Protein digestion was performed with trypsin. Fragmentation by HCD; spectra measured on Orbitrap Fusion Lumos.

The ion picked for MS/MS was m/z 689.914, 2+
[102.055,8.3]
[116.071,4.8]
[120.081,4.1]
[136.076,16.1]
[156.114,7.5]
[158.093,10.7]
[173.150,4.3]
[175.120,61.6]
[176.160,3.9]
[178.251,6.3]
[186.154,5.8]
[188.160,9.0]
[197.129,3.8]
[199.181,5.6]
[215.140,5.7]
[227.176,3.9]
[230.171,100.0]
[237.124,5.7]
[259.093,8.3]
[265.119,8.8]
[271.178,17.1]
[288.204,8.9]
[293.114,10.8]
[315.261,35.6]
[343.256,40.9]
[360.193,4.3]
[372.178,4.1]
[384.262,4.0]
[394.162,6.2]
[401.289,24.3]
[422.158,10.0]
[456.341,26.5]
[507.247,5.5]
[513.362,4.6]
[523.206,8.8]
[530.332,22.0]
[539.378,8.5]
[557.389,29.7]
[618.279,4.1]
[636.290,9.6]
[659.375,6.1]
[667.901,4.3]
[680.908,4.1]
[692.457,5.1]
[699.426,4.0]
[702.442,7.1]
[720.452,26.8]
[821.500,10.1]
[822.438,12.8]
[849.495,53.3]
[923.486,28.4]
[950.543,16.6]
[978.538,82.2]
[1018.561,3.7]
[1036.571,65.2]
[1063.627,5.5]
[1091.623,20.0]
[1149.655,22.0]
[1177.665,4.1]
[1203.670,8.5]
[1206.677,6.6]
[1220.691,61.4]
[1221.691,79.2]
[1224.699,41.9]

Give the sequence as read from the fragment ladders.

The precursor's neutral mass is 1377.813 Da, given m/z 689.914 and charge 2+.

Reading the y ions from the C-terminus, with water plus a proton (19.018) as the start:
y1 175.120: +156.102 = R
y2 288.204: +113.084 = L/I
y3 401.289: +113.085 = L/I
y4 530.332: +129.043 = E
y5 659.375: +129.043 = E
y6 822.438: +163.063 = Y
y7 923.486: +101.048 = T
y8 1036.571: +113.085 = L/I
The last y ion falls 342.25 short of MH+, which corresponds to L/I with the terminal +229.16

b fragments, read from the N-terminus, starting with one proton (1.007):
b1 343.256: +342.249 = L/I with the terminal +229.16
b2 456.341: +113.085 = L/I
b3 557.389: +101.048 = T
b4 720.452: +163.063 = Y
b5 849.495: +129.043 = E
b6 978.538: +129.043 = E
b7 1091.623: +113.085 = L/I
MH+ - H2O - last b ion: 269.19 = possibly L/I + R

Answer: the peptide is (tmt)-ILTYEEILR, with calculated mass 1377.807 Da. These steps cannot tell L from I.

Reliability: confident, 99%
Peak labels: [(175.120, "y(1)+"), (288.204, "y(2)+"), (401.289, "y(3)+"), (530.332, "y(4)+"), (659.375, "y(5)+"), (822.438, "y(6)+"), (923.486, "y(7)+"), (1036.571, "y(8)+"), (343.256, "b(1)+"), (456.341, "b(2)+"), (557.389, "b(3)+"), (720.452, "b(4)+"), (849.495, "b(5)+"), (978.538, "b(6)+"), (1091.623, "b(7)+"), (158.093, "y(1)-NH3+"), (271.178, "y(2)-NH3+"), (384.262, "y(3)-NH3+"), (1018.561, "y(8)-H2O+"), (539.378, "b(3)-H2O+"), (702.442, "b(4)-H2O+"), (315.261, "a(1)+"), (692.457, "a(4)+"), (821.500, "a(5)+"), (950.543, "a(6)+"), (1063.627, "a(7)+"), (680.908, "precursor-H2O++"), (197.129, "internal LT-H2O"), (199.181, "internal IL-CO"), (215.140, "internal LT"), (227.176, "internal IL"), (237.124, "internal TY-CO"), (259.093, "internal EE"), (265.119, "internal TY"), (293.114, "internal YE"), (372.178, "internal EEI"), (394.162, "internal TYE"), (422.158, "internal YEE"), (507.247, "internal LTYE"), (523.206, "internal TYEE"), (102.055, "imm(E)"), (136.076, "imm(Y)"), (230.171, "cleaved tag")]